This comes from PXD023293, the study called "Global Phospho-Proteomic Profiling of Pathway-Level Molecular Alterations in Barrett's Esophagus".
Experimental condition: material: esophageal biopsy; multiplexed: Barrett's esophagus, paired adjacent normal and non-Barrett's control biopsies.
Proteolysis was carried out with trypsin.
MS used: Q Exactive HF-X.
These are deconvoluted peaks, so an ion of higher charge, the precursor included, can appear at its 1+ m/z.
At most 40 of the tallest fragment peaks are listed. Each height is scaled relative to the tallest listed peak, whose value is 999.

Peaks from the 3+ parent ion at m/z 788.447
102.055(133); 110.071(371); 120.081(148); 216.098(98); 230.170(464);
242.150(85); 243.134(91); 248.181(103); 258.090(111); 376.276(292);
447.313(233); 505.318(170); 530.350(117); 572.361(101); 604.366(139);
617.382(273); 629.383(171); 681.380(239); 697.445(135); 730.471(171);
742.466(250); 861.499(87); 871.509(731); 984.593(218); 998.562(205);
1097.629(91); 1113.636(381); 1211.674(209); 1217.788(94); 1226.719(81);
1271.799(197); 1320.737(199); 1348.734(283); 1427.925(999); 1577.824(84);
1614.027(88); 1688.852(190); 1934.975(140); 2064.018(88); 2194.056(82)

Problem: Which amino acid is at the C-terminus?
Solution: It is alanine (A).

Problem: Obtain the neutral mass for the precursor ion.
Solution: Subtract 1.00728 from the m/z and multiply the result by 3: 2362.319 Da.

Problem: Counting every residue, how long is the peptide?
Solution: Number of residues: 17.

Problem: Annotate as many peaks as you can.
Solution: 871.509 -> b6 | 230.170 -> cleaved tag | 1113.636 -> b8 | 617.382 -> y4-CH4SO | 742.466 -> b5 | 681.380 -> y4 | 447.313 -> y2 | 984.593 -> b7 | 629.383 -> b4 | 730.471 -> y5-CH4SO | 102.055 -> imm E | 530.350 -> y3-CH4SO | 572.361 -> b3 | 1226.719 -> b9

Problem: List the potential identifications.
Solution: [+229.1629]-TLQGLEIELQSQLSM[+15.9949]K[+229.1629]A
Confidence: high
Lower-ranked matches: [+229.1629]-TIQGLEIELQSQLSM[+15.9949]K[+229.1629]A [very low]

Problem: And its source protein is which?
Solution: Keratin, type I cytoskeletal 19 (KRT19, P08727), residues 302 to 318 (shared; other genes: 1).

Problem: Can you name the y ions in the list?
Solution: y2 and y4.

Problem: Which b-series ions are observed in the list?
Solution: b3, b4, b5, b6, b7, b8 and b9.

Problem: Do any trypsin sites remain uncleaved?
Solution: Missed after K16; count 1.